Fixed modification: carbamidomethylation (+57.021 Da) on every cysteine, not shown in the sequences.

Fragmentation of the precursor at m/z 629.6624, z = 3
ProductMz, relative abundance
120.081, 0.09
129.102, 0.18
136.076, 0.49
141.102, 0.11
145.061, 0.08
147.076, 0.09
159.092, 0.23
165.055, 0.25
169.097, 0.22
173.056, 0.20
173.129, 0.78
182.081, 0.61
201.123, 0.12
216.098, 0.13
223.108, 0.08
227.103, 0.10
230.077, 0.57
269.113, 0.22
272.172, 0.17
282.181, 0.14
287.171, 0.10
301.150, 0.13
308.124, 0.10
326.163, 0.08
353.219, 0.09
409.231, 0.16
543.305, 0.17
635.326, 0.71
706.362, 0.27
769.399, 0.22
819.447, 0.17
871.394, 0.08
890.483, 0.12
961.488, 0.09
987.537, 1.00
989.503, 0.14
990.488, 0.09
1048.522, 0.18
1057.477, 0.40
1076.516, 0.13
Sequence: DGGVGSLTGGVPALAPEHPR
Match confidence: 0.90
Mods: none
Calculated mass: 1885.9646 Da
Bond coverage: 9 of 19
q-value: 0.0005
Order not fixed by the main ion series: D1-G2, V4-V11, P16-E17, P19-R20
Identified fragments:
y9 987.537
y5 635.326
b3 230.077
y6 706.362
b2 173.056
y2 272.172
y7 819.447
y3 409.231
internal PAL 282.181
internal GVGS 301.150
internal TGG 216.098
y8 890.483
internal PALA 353.219
a2 145.061

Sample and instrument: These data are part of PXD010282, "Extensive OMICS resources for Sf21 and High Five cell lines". Species in the dataset: Spodoptera frugiperda and Trichoplusia ni. Recorded for this sample: strain: Sf21; material: cells; extract: tryptic peptides, high pH reversed-phase prefractionated; method: MaxQuant Andromeda peak list, HCD FTMS. Proteins were cut into peptides with trypsin. Fragment peaks have been charge-reduced to 1+ wherever their charge could be determined.